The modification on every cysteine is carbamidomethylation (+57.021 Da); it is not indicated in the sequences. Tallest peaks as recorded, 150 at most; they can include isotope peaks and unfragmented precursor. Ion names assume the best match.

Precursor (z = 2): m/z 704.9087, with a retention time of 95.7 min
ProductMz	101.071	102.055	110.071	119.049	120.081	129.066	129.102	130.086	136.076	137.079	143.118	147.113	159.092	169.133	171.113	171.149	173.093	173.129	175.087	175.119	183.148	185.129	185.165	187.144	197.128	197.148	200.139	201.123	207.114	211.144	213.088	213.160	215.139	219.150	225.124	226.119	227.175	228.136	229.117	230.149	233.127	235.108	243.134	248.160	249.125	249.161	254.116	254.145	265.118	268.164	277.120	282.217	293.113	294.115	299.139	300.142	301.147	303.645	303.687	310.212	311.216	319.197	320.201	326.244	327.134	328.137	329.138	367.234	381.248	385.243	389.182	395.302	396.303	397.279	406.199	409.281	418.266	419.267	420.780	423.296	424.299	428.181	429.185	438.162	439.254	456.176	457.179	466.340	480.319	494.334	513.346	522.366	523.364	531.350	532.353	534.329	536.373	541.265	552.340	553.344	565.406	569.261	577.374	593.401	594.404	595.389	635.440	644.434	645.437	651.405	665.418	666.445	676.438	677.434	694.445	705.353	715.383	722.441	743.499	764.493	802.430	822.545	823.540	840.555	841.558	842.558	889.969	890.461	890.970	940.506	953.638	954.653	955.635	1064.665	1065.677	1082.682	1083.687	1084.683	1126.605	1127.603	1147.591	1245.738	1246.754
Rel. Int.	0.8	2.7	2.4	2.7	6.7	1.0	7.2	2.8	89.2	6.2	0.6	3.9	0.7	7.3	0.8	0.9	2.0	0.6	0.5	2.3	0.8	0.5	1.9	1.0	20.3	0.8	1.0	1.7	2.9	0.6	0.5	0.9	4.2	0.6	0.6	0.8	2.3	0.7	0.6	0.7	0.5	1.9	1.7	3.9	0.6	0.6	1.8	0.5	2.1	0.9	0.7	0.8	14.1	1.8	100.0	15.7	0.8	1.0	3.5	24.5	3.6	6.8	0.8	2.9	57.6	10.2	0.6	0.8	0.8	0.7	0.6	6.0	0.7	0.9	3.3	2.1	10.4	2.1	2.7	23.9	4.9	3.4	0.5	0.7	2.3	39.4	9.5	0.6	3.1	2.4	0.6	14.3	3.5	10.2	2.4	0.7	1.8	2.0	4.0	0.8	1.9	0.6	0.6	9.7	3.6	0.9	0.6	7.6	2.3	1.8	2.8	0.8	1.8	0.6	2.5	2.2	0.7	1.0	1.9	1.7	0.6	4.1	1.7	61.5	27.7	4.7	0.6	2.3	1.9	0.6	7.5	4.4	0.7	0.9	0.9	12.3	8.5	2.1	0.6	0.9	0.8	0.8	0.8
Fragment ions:
147.113: y1 +K
248.160: y2 +T
319.197: y3 +A
418.266: y4 +V
531.350: y5 +L
644.434: y6 +I
743.499: y7 +V
840.555: y8 +P
420.780: y8++
953.638: y9 +I
1082.682: y10 +E
1245.738: y11 +Y
327.134: b2 +YY
456.176: b3 +E
569.261: b4 +I
129.102: y1-H2O
130.086: y1-NH3
230.149: y2-H2O
822.545: y8-H2O
1064.665: y10-H2O
438.162: b3-H2O
299.139: a2
428.181: a3
541.265: a4
143.118: internal VA-CO
169.133: internal PV-CO
171.113: internal VA
173.093: internal AT
183.148: internal IP-CO
185.165: internal VI-CO
197.128: internal PV
211.144: internal IP
213.160: internal VI
215.139: internal EI-CO
225.124: internal EI-H2O
227.175: internal IL
243.134: internal EI
265.118: internal YE-CO
293.113: internal YE
310.212: internal IPV
326.244: internal VIL
385.243: internal LVAT
397.279: internal ILVA
406.199: internal YEI
423.296: internal IPVI
439.254: internal EIPV
522.366: internal PVILV
593.401: internal PVILVA
102.055: imm. E
136.076: imm. Y
137.079: imm. Y isotope
249.161: y2 isotope
294.115: internal YE isotope
300.142: a2 isotope
301.147: a2 2nd isotope
311.216: internal IPV isotope
320.201: y3 isotope
328.137: b2 isotope
329.138: b2 2nd isotope
419.267: y4 isotope
424.299: internal IPVI isotope
429.185: a3 isotope
457.179: b3 isotope
532.353: y5 isotope
594.404: internal PVILVA isotope
645.437: y6 isotope
823.540: y8-H2O isotope
841.558: y8 isotope
842.558: y8 2nd isotope
1065.677: y10-H2O isotope
1083.687: y10 isotope
1084.683: y10 2nd isotope
Ranking:
1. YYEIPVILVATK: firm, 99%
PTMs: none
Molecular formula: C69H109N13O18
Mass error: +1.1 ppm
Share of listed intensity explained: 87%
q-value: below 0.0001
Organism: Streptococcus mutans
Order taken from the database: none

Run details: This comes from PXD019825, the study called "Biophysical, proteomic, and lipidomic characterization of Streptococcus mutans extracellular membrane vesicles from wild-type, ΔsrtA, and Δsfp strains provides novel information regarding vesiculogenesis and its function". This sample is of Streptococcus mutans serotype C origin. Conditions of this sample: material: cytoplasmic membrane; medium: Terleckyj defined medium; genotype: wild type. Proteolysis: trypsin. Data were collected on Q Exactive HF.